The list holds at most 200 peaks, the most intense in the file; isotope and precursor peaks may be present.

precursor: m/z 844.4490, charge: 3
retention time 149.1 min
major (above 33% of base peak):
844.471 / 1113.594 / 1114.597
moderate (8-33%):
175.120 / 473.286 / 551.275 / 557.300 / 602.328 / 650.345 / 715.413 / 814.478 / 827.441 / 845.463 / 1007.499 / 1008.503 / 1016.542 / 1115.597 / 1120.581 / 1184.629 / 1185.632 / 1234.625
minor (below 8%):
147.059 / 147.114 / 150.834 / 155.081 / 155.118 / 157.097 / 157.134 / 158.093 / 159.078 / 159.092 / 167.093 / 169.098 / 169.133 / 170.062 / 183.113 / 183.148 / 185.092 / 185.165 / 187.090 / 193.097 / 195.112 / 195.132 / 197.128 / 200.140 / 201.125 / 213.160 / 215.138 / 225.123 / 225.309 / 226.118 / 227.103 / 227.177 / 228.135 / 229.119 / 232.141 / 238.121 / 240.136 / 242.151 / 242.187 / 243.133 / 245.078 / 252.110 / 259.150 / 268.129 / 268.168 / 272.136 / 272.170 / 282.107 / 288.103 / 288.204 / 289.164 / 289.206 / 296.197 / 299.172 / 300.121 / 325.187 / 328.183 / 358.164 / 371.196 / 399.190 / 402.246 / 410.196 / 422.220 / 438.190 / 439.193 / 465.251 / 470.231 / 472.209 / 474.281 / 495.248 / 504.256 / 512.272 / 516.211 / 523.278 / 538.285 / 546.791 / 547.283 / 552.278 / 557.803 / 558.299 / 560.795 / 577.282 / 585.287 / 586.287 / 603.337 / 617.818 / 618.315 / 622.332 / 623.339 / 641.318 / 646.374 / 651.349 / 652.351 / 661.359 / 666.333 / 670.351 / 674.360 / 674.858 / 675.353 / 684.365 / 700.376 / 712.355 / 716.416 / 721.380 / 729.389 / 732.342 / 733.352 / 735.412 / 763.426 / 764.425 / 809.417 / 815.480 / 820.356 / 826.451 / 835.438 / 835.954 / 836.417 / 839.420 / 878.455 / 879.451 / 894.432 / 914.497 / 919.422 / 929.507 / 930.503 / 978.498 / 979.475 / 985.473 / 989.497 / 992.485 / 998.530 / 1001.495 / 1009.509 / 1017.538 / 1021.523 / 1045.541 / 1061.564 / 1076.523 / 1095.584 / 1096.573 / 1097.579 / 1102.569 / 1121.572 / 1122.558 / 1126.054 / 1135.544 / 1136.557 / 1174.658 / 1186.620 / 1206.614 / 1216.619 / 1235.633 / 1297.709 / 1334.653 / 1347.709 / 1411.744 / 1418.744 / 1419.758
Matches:
* GGHWIVLDELNLAPSDVLEALNR (prob. 99%)
Modified residues: none; Elemental formula: C113H179N31O35; Calculated monoisotopic mass: 2530.3180 Da; Mass error: +2.8 ppm; Explained intensity: 64%; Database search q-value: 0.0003; Stretches of unproven order: G1-H3
What each peak is: 175.120 (y1 +R), 289.164 (y2 +N), 402.246 (y3 +L), 473.286 (y4 +A), 602.328 (y5 +E), 715.413 (y6 +L), 814.478 (y7 +V), 929.507 (y8 +D), 1016.542 (y9 +S), 1113.594 (y10 +P), 557.300 (y10++), 1184.629 (y11 +A), 1297.709 (y12 +L), 827.441 (y15++ +ELN), 252.110 (b3 +GGH), 438.190 (b4 +W), 551.275 (b5 +I), 650.345 (b6 +V), 763.426 (b7 +L), 878.455 (b8 +D), 1007.499 (b9 +E), 504.256 (b9++), 1120.581 (b10 +L), 560.795 (b10++), 1234.625 (b11 +N), 617.818 (b11++), 1347.709 (b12 +L), 674.360 (b12++), 1418.744 (b13 +A), 158.093 (y1-NH3), 272.136 (y2-NH3), 998.530 (y9-H2O), 1095.584 (y10-H2O), 1096.573 (y10-NH3), 989.497 (b9-H2O), 495.248 (b9-H2O++), 1102.569 (b10-H2O), 1216.619 (b11-H2O), 1021.523 (b19-NH3++), 410.196 (a4), 523.278 (a5), 157.097 (internal-PS-CO), 169.098 (internal-AP), 185.092 (internal-PS), 185.165 (internal-IV-CO), 200.140 (internal-LN-CO), 201.125 (internal-LD-CO), 213.160 (internal-IV), 215.138 (internal-EL-CO), 225.123 (internal-EL-H2O), 228.135 (internal-LN), 229.119 (internal-LD), 243.133 (internal-EL), 245.078 (internal-DE), 282.107 (internal-PSD-H2O), 299.172 (internal-NLA), 300.121 (internal-PSD), 358.164 (internal-LDE), 399.190 (internal-PSDV), 512.272 (internal-PSDVL), 641.318 (internal-PSDVLE), 159.092 (imm W), 439.193 (b4 isotope), 552.278 (b5 isotope), 557.803 (y10++ isotope), 618.315 (b11++ isotope), 651.349 (b6 isotope), 652.351 (b6 2nd isotope), 674.858 (b12++ isotope), 716.416 (y6 isotope), 764.425 (b7 isotope), 815.480 (y7 isotope), 879.451 (b8 isotope), 930.503 (y8 isotope), 1008.503 (b9 isotope), 1009.509 (b9 2nd isotope), 1017.538 (y9 isotope), 1097.579 (y10-NH3 isotope), 1114.597 (y10 isotope), 1115.597 (y10 2nd isotope), 1185.632 (y11 isotope), 1235.633 (b11 isotope), 1419.758 (b13 isotope)

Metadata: The sample was taken from Arabidopsis thaliana. Protein cleavage by trypsin.